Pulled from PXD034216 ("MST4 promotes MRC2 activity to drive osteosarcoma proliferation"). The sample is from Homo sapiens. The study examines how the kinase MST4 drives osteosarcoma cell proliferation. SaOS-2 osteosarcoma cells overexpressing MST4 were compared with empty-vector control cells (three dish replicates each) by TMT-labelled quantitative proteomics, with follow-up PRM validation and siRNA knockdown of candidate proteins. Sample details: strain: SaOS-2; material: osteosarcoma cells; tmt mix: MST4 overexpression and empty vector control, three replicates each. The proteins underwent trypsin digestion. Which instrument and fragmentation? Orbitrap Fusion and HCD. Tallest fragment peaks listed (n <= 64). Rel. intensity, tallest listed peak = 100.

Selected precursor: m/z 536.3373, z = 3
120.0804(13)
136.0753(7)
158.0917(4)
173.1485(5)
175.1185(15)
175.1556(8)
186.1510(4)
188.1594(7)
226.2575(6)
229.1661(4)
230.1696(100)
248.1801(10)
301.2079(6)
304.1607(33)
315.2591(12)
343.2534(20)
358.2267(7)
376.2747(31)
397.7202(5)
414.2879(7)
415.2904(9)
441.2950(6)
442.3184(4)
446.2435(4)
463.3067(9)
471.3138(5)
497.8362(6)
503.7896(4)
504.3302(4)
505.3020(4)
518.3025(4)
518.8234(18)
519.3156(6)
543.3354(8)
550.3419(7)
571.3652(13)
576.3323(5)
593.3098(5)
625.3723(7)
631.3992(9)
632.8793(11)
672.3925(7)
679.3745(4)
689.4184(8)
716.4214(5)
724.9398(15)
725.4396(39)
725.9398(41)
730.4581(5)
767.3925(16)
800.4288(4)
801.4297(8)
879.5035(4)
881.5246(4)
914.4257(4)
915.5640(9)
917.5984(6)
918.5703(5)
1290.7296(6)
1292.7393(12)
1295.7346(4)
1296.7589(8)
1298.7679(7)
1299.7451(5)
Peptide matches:
#1 (tmt)-LLDK(tmt)ESSK(tmt) (prob. 99%)
Modifications: a TMT 6/10/11-plex tag on the N-terminus, a TMT 6/10/11-plex tag on K4 and a TMT 6/10/11-plex tag on K8; Theoretical neutral mass: 1605.9910 Da; Mass error: -0.6 ppm; Share of listed intensity explained: 34%; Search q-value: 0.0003; Protein's organism: Homo sapiens; Measured neutral mass: 1605.990 Da; Residues whose order the peaks leave open: none
Interpreted peaks:
cleaved tag	230.1696
a(1)	315.2591
b(1)	343.2534
y(1)	376.2747
y(2)	463.3067
y(5)++	518.8234
y(3)	550.3419
b(3)	571.3652
y(6)++	576.3323
y(7)++	632.8793
y(4)	679.3745